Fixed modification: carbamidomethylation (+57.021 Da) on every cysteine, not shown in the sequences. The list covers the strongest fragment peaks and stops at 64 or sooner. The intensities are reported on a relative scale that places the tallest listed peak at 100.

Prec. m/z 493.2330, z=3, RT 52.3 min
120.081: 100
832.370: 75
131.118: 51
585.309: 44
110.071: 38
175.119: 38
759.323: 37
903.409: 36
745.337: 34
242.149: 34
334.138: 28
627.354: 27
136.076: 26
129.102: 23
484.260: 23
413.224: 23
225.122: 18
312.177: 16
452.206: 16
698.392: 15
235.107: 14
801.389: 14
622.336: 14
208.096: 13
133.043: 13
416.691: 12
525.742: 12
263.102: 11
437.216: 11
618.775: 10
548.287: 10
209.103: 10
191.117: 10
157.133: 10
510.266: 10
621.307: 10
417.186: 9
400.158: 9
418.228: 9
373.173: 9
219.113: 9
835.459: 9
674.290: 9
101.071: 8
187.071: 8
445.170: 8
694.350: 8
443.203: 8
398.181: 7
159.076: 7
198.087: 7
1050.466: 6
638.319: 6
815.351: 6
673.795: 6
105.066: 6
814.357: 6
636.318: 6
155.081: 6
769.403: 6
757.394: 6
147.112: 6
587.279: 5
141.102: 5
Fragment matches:
Imm-F 120.081
y7 832.370
y5 585.309
Imm-H 110.071
y1 175.119
y8 903.409
y6 745.337
b2 242.149
internal ADF 334.138
y4 484.260
y3 413.224
b2-NH3 225.122
y2 312.177
y8++ 452.206
internal DF-CO 235.107
Imm-C(cam) 133.043
y7++ 416.691
y9++ 525.742
internal DF 263.102
y11++ 618.775
internal FA-CO 191.117
y6++ 373.173
internal FA 219.113
y12-NH3++ 674.290
Imm-Q 101.071
internal AD 187.071
y8-H2O++ 443.203
internal AS 159.076
y9 1050.466
y7-NH3 815.351
y12-H2O++ 673.795
y7-H2O 814.357
Top hit: LQADFASCTATHR
Conf.: secure
Modifications: only the fixed ones | Chemical formula: C61H96N20O21S | Matched intensity: 63% | Cleavages seen: 10 of 12 | Protein: Polyamine-modulated factor 1-binding protein 1 (PMFBP1, Q8TBY8) | Location: 280-292 | Species: Homo sapiens | Observed mass: 1476.677 Da | Residues the ladder does not order: L1-Q2, A3-D4

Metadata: Sample species: Homo sapiens. Experimental condition: material: ejaculated spermatozoa. Proteolysis: trypsin. The spectra were recorded with HCD fragmentation.